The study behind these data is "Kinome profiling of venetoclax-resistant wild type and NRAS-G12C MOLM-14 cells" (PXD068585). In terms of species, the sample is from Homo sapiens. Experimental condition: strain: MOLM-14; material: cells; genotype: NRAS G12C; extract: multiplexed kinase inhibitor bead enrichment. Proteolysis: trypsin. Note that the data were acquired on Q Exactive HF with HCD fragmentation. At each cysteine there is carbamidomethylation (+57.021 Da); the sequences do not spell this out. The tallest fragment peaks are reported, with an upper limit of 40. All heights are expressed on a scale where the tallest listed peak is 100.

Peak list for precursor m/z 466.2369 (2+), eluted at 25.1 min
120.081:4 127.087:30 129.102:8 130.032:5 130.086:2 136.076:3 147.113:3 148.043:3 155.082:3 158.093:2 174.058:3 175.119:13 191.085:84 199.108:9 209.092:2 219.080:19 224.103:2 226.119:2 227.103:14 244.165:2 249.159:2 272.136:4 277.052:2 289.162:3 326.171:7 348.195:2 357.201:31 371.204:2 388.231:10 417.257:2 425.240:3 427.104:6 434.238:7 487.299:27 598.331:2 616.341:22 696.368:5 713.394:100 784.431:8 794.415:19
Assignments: 175.119 -> y1+ +R, 289.162 -> y2+ +N, 388.231 -> y3+ +V, 487.299 -> y4+ +V, 616.341 -> y5+ +E, 713.394 -> y6+ +P, 357.201 -> y6++, 784.431 -> y7+ +A, 219.080 -> b2+ +M(+15.99)A, 158.093 -> y1-NH3+, 272.136 -> y2-NH3+, 371.204 -> y3-NH3+, 598.331 -> y5-H2O+, 696.368 -> y6-NH3+, 348.195 -> y6-H2O++, 155.082 -> b2-CH4SO+, 191.085 -> a2+, 434.238 -> prec-CH4SO++, 199.108 -> internal PE-CO, 209.092 -> internal PE-H2O, 227.103 -> internal PE, 326.171 -> internal PEV, 425.240 -> internal PEVV
Best candidate: M(+15.99)APEVVNR
Chance of being right: 99%
Competing matches: nothing close
Theoretical neutral mass: 930.4593 Da; Error: -0.1 ppm; Share of listed intensity explained: 80%; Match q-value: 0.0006; Termini: one end was not made by the enzyme; Residues whose order the peaks leave open: none